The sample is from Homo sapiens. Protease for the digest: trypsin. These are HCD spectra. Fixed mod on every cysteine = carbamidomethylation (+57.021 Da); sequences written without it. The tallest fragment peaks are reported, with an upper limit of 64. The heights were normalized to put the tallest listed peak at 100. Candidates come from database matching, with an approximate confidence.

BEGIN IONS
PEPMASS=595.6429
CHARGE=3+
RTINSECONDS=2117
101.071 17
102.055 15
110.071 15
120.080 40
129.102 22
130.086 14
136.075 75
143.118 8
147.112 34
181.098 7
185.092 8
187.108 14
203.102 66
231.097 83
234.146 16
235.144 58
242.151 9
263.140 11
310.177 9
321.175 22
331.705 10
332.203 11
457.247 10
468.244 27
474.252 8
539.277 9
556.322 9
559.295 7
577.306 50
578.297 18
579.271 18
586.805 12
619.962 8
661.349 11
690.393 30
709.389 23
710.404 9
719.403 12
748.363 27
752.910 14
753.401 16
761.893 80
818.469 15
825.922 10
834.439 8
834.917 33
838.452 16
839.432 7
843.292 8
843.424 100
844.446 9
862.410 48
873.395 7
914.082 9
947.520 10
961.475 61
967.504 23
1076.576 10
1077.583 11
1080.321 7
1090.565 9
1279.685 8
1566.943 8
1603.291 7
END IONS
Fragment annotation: 147.112 y1 +K, 234.146 y2 +S, 321.175 y3 +S, 468.244 y4 +F, 709.389 y6 +LQ, 761.893 y13²⁺, 843.424 y14²⁺ +Y, 263.140 b2 +VY, 577.306 b5 +SRA, 690.393 b6 +L, 474.252 b8²⁺ +QE, 129.102 y1-H2O, 130.086 y1-NH3, 578.297 y5-H2O, 579.271 y5-NH3, 834.439 y14-H2O²⁺, 834.917 y14-NH3²⁺, 559.295 b5-H2O, 586.805 b10-NH3²⁺, 235.144 a2, 242.151 int(LQ), 101.071 immonium Q, 102.055 immonium E, 120.080 immonium F, 136.075 immonium Y
Ranking:
#1 VYSRALQEELQFSSK | 0.99
Modifications: none
Elemental formula: C79H125N21O26
Calculated mass: 1783.9105 Da
Precursor mass error: -2.0 ppm